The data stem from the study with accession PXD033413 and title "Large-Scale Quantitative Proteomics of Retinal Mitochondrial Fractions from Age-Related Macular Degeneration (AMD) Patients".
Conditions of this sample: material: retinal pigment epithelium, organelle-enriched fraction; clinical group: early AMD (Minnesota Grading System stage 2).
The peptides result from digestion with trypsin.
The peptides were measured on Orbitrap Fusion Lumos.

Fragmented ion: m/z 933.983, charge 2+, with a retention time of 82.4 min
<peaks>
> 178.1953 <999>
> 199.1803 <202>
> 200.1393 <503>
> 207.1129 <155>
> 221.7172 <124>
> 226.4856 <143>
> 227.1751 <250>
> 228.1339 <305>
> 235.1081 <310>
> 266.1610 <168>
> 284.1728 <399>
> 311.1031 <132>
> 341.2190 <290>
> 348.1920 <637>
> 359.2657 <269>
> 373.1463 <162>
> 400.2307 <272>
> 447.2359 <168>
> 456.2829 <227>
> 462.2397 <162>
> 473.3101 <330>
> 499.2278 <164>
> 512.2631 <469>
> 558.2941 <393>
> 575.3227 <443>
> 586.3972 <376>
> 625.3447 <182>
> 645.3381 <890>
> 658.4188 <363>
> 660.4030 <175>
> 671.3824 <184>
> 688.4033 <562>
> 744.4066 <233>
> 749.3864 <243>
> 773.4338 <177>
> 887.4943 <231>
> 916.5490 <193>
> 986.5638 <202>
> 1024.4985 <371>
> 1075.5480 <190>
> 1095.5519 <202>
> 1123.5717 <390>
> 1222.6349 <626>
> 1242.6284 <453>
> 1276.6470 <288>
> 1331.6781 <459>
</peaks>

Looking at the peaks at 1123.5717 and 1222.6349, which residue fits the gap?
The difference is 99.0632, which corresponds to valine (V), residue mass 99.0684.

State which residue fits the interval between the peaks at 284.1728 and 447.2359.
They sit 163.0631 apart, and that matches tyrosine (Y) (residue mass 163.0633).

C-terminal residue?
K = lysine.

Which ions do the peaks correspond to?
284.1728: y2, 447.2359: y3, 645.3381: y5, 744.4066: y6, 1095.5519: y9, 1242.6284: y10, 228.1339: b2, 512.2631: b4, 625.3447: b5, 1024.4985: b8, 1123.5717: b9, 1222.6349: b10, 266.1610: y2-H2O, 200.1393: a2, 499.2278: int FHDV

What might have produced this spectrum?
NIFHLFHDVVPTYHK
Confidence: confident, 99%